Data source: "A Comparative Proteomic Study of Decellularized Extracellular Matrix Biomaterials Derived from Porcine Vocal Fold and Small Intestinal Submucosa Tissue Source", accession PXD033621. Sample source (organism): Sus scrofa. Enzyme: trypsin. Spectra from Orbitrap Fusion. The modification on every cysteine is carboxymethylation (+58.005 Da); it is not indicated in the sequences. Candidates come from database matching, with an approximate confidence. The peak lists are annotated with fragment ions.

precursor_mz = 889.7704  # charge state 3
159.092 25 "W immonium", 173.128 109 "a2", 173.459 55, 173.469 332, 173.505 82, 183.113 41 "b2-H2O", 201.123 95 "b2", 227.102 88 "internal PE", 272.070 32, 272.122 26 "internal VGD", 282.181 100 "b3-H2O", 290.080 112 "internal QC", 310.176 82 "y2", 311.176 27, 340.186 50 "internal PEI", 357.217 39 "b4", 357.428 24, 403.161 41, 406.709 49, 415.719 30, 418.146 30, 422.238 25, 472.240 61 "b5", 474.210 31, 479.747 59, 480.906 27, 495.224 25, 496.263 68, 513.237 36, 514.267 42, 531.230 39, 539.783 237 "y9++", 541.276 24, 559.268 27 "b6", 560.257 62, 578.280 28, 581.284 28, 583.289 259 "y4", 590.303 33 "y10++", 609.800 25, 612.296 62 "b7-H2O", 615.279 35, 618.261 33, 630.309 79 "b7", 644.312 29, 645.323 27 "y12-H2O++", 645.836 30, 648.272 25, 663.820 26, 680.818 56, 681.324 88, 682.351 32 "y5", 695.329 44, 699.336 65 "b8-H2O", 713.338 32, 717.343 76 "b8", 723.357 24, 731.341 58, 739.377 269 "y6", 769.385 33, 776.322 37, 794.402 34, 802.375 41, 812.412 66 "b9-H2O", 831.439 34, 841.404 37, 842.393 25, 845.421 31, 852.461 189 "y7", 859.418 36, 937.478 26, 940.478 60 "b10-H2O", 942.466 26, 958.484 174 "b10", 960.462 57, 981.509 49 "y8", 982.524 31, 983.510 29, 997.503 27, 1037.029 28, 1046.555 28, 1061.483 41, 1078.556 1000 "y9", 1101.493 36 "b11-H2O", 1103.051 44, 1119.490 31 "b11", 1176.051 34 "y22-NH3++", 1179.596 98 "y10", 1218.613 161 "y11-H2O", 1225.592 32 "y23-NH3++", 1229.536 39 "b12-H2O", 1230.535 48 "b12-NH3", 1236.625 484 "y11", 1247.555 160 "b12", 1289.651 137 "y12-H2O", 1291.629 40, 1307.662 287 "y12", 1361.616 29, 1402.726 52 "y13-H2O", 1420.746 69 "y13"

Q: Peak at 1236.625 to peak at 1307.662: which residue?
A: The gap comes to 71.037. The residue that fits is alanine (A), residue mass 71.037.

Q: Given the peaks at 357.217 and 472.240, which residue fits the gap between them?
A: With a residue mass of 115.027, aspartate (D) matches the gap of 115.023.

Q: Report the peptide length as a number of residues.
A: Length: 25 residues.

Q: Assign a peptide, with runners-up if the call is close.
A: VTVGDSASLQCQLAGTPEIGVSWYK [confident]

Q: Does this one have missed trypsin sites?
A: It has none.

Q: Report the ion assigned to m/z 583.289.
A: That peak, m/z 583.289, is y4: the last 4 residues (SWYK), charge 1+.

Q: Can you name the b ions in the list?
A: b2, b4, b5, b6, b7, b8, b10, b11 and b12.

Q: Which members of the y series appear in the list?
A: y2, y4, y5, y6, y7, y8, y9, y10, y11, y12 and y13.